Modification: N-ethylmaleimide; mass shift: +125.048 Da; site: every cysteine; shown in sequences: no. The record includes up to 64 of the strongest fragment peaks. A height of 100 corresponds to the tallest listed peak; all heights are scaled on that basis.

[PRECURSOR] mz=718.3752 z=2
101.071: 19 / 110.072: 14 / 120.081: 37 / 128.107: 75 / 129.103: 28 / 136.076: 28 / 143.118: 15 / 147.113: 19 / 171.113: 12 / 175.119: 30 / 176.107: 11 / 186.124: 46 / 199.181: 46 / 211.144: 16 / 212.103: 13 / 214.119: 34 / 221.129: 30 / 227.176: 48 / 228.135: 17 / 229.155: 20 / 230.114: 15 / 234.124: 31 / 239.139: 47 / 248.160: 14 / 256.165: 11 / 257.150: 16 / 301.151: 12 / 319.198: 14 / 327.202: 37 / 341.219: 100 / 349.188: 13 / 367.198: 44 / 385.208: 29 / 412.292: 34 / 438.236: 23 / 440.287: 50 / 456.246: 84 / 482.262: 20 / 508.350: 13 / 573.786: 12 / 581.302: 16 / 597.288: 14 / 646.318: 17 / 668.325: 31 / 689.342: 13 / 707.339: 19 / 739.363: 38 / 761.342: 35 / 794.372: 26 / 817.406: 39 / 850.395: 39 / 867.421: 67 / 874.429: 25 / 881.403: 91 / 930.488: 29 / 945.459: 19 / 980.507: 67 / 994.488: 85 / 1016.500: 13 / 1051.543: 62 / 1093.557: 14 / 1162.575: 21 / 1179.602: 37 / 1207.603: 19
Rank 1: [+42.0106]-LTQAIQAADYATK [fair, 75%]
Neutral mass: 1434.736 Da
Peak identities: Imm-Q (101.071), a1 (128.107), y1-H2O (129.103), Imm-Y (136.076), y1 (147.113), internal-TQ-H2O (212.103), a2 (229.155), internal-TQ (230.114), b2-H2O (239.139), y2 (248.160), b2 (257.150), internal-TQA (301.151), y3 (319.198), b3-H2O (367.198), b3 (385.208), b4-H2O (438.236), b4 (456.246), y4 (482.262), y11-H2O++ (581.302), y5 (597.288), y6 (668.325), y7 (739.363), y8-NH3 (850.395), y8 (867.421), y9 (980.507), y10 (1051.543), y11-NH3 (1162.575), y11 (1179.602)

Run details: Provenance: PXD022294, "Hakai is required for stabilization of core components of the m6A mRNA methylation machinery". The origin of the sample is Drosophila melanogaster. Recorded for this sample: strain: S2R+; material: cells; genotype: control knockdown (lacZ dsRNA). The peptides result from digestion with trypsin. Instrument used: Q Exactive Plus. Fragmentation used: HCD.